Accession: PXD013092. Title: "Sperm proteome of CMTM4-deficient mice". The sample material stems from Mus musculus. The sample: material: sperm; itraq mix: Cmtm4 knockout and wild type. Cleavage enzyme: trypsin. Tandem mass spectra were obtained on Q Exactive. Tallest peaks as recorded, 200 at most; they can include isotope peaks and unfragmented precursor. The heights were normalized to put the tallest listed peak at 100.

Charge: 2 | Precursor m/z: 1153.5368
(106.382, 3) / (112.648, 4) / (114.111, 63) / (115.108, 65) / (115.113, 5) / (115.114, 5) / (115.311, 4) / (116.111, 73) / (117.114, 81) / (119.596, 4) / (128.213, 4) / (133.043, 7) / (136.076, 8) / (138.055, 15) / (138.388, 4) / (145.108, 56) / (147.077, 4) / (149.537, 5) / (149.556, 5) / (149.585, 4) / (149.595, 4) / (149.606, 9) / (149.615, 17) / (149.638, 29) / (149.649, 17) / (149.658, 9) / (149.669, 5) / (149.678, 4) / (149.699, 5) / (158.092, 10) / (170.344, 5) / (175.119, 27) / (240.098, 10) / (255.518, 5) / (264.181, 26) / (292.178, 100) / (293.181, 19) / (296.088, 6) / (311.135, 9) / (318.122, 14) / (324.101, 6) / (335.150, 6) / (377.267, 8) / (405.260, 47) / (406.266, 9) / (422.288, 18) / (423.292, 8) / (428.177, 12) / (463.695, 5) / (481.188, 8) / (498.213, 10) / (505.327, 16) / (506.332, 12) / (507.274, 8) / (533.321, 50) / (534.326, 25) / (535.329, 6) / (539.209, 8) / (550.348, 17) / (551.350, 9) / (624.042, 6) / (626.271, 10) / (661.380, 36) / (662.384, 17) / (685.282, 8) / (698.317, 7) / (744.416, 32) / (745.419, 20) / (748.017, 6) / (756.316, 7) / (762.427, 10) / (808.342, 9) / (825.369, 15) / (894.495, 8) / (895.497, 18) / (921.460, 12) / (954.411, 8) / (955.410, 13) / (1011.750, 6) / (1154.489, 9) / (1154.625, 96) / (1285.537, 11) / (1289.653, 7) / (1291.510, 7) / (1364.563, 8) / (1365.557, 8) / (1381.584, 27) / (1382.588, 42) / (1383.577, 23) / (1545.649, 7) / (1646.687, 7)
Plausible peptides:
#1 (itraq4)-FIQQTYPSGGEEQAQYC(cam)R - high
Formula: C97[13C]3H148N27[15N]O33S | Monoisotopic mass: 2305.0555 Da | Precursor error: +1.5 ppm | Bonds covered: 12 of 17 | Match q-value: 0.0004 | Precursor neutral mass: 2305.059 Da | Order not shown by the fragments: P7-E11, Q13-A14
Matched peaks: 114.111 (tag reporter), 115.108 (tag reporter), 115.113 (tag reporter), 115.114 (tag reporter), 116.111 (tag reporter), 117.114 (tag reporter), 133.043 (imm(C(cam))), 136.076 (imm(Y)), 145.108 (whole tag), 158.092 (y1-NH3), 175.119 (y1), 264.181 (a1), 292.178 (b1), 293.181 (b1 isotope), 318.122 (y2-NH3), 324.101 (internal-YC(cam)), 335.150 (y2), 377.267 (a2), 405.260 (b2), 406.266 (b2 isotope), 428.177 (internal-PSGGE), 481.188 (y3-NH3), 498.213 (y3), 505.327 (a3), 533.321 (b3), 534.326 (b3 isotope), 535.329 (b3 2nd isotope), 626.271 (y4), 661.380 (b4), 662.384 (b4 isotope), 744.416 (b5-H2O), 745.419 (b5-H2O isotope), 762.427 (b5), 808.342 (y6-NH3), 825.369 (y6), 954.411 (y7), 1364.563 (y12-NH3), 1365.557 (y12-NH3 isotope), 1381.584 (y12), 1382.588 (y12 isotope)